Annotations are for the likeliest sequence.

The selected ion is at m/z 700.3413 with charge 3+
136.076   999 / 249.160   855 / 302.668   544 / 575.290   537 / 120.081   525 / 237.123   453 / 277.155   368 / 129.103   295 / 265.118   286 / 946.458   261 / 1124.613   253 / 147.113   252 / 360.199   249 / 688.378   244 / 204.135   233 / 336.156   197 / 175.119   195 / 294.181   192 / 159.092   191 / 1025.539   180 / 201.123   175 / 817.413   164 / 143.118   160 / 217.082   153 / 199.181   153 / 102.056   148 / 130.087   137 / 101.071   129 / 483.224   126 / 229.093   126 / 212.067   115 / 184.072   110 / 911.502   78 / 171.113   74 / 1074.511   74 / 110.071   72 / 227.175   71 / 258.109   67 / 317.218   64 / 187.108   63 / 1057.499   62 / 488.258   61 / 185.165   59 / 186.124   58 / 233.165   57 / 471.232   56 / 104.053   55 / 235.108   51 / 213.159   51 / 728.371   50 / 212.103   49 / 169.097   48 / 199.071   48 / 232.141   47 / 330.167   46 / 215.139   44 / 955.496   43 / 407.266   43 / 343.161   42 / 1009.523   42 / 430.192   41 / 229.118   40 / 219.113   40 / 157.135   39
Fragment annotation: {"175.119": "y1", "232.141": "y2", "360.199": "y4", "488.258": "y5", "575.290": "y6", "688.378": "y7", "817.413": "y8", "946.458": "y9", "1074.511": "y10", "265.118": "b2", "336.156": "b3", "483.224": "b4", "471.232": "y5-NH3", "1057.499": "y10-NH3", "237.123": "a2", "143.118": "internal GI-CO", "171.113": "internal GI", "201.123": "internal IS", "219.113": "internal AF", "235.108": "internal YA", "258.109": "internal QE", "330.167": "internal EIS", "343.161": "internal DGGI", "101.071": "immonium Q", "102.056": "immonium E", "120.081": "immonium F", "136.076": "immonium Y"}
Best candidate: TYAFISDGGIQEEISQGAGR
Certainty: very high, 99%
Other possibilities: -
Matched intensity: 51%
Observed mass: 2098.002 Da
Order taken from the database: T1-Y2, I5-I10, G17-A18

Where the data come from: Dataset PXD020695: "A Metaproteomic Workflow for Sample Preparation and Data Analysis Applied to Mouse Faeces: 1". Sample conditions: organism: mouse gut metagenome; material: faeces. Proteins were subjected to digestion with trypsin. The peptide ions were fragmented by HCD; the mass spectrometer was Q Exactive HF.